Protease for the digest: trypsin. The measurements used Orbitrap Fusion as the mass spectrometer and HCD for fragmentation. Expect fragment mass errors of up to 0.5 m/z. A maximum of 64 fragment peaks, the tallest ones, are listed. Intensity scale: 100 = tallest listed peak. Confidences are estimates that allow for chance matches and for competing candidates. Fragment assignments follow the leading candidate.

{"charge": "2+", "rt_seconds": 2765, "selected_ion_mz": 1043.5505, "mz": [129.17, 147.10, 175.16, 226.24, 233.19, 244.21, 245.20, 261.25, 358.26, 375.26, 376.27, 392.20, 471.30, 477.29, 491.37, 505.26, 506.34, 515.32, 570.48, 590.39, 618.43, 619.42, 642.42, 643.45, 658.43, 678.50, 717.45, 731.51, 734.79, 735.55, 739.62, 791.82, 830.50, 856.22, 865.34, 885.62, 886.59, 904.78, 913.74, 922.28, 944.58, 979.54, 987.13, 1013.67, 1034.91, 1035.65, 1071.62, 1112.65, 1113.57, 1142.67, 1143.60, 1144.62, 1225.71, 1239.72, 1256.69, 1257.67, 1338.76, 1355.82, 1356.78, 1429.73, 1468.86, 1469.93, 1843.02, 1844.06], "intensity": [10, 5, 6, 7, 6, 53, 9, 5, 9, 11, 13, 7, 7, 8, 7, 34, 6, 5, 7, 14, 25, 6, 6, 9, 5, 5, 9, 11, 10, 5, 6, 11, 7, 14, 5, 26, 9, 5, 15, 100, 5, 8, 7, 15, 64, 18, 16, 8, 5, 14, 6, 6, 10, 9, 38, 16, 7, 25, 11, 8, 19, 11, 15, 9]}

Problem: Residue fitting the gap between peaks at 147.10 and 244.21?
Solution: The gap is 97.11, which matches proline (P), residue mass 97.05.

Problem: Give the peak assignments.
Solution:
147.10,y1
244.21,y2
515.32,y4
643.45,y5
885.62,y7
1071.62,y9
1142.67,y10
1256.69,y11
1355.82,y12
678.50,y12^2
1468.86,y13
791.82,y14^2
856.22,y15^2
913.74,y16^2
987.13,y17^2
261.25,b2
376.27,b3
505.26,b4
618.43,b5
731.51,b6
830.50,b7
944.58,b8
1843.02,b16
922.28,b16^2
129.17,y1-H2O
226.24,y2-H2O
1239.72,y11-NH3
1338.76,y12-NH3
904.78,y16-H2O^2
358.26,b3-H2O
233.19,a2
477.29,a4
590.39,a5
1034.91,precursor-H2O^2
506.34,b4 iso1
619.42,b5 iso1
886.59,y7 iso1
1143.60,y10 iso1
1257.67,y11 iso1
1356.78,y12 iso1
1469.93,y13 iso1
1844.06,b16 iso1

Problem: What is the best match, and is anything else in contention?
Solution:
1. IFDEILVNAADNKQRDPK - 0.99